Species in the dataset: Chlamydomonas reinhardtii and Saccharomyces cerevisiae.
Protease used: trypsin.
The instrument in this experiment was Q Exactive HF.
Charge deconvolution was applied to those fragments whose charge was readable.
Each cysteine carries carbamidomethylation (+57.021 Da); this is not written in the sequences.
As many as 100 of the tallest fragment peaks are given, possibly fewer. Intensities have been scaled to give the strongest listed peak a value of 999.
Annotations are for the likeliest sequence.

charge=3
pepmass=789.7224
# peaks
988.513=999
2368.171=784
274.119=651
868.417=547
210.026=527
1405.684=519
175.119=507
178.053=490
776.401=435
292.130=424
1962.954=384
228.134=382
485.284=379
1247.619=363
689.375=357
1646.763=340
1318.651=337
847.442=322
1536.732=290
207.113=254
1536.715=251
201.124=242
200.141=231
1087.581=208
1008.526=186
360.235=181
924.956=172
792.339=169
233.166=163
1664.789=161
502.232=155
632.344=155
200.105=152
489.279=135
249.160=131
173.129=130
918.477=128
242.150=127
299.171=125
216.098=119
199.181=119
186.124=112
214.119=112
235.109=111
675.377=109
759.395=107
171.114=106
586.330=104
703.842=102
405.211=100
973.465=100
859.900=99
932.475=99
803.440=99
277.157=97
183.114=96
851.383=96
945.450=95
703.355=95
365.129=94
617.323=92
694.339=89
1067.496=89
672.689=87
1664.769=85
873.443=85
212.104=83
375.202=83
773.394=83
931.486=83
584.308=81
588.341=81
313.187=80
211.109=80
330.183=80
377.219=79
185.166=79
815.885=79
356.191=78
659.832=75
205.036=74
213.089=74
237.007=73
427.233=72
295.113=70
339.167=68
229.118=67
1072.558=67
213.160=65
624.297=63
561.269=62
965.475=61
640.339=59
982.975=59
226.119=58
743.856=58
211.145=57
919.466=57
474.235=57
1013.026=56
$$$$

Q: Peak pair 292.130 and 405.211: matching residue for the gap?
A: Delta = 113.081; match: leucine or isoleucine (L/I) (residue mass 113.084).

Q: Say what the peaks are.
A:
  175.119 y(1)
  360.235 y(3)
  489.279 y(4)
  588.341 y(5)
  675.377 y(6)
  803.440 y(7)
  931.486 y(8)
  988.513 y(9)
  1087.581 y(10)
  1247.619 y(11)
  1318.651 y(12)
  659.832 y(12) 2+
  1405.684 y(13)
  703.355 y(13) 2+
  1536.732 y(14)
  1664.789 y(15)
  868.417 y(16) 2+
  924.956 y(17) 2+
  1962.954 y(18)
  292.130 b(3)
  405.211 b(4)
  632.344 b(6)
  694.339 y(13)-H2O 2+
  1646.763 y(15)-H2O
  859.900 y(16)-NH3 2+
  973.465 y(18)-NH3 2+
  274.119 b(3)-H2O
  502.232 b(5)-NH3
  945.450 b(9)-NH3
  377.219 a(4)
  186.124 int. GK
  200.105 int. AQ
  200.141 int. IN-CO
  201.124 int. VE-CO
  207.113 int. SF-CO
  211.109 int. VE-H2O
  216.098 int. QS
  228.134 int. IN
  229.118 int. VE
  235.109 int. SF
  299.171 int. NIA
  313.187 int. IAQ
  375.202 int. FIN
  427.233 int. NIAQ

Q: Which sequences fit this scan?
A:
1. GSFINIAQMSACVGQQSVEGKR | 0.99

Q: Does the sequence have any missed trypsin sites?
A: Cleavage did not occur after K21; the total is 1.

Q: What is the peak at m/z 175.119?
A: The peak at m/z 175.119 is assigned to y(1), which represents the last residue (R), charge 1+.

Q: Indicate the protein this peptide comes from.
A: DNA-directed RNA polymerase II subunit RPB1 (RPO21, P04050, Saccharomyces cerevisiae), residues 753 to 774.

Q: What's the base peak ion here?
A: It is y(9) at m/z 988.513: the last 9 residues (GQQSVEGKR), charge 1+.